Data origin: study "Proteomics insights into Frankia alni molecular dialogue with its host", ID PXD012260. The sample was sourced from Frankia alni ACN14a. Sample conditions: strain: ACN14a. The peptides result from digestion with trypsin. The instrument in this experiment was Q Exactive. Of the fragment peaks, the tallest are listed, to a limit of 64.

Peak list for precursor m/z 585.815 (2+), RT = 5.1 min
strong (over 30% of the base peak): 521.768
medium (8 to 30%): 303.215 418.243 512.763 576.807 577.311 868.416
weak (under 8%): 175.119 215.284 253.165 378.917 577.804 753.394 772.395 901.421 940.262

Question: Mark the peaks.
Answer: 253.165 = b2-NH3, 303.215 = y2, 418.243 = y3, 512.763 = b9++, 576.807 = p-H2O++, 577.311 = p-NH3++, 753.394 = b7, 772.395 = y7, 868.416 = b8

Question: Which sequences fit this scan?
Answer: LREGPAEDRK - confident, 99%

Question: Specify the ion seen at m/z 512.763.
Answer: Assignment for m/z 512.763: b9++, i.e. the first 9 residues (LREGPAEDR), charge 2+.

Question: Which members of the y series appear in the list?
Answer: y2, y3 and y7.

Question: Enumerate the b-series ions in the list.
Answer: b7, b8 and b9.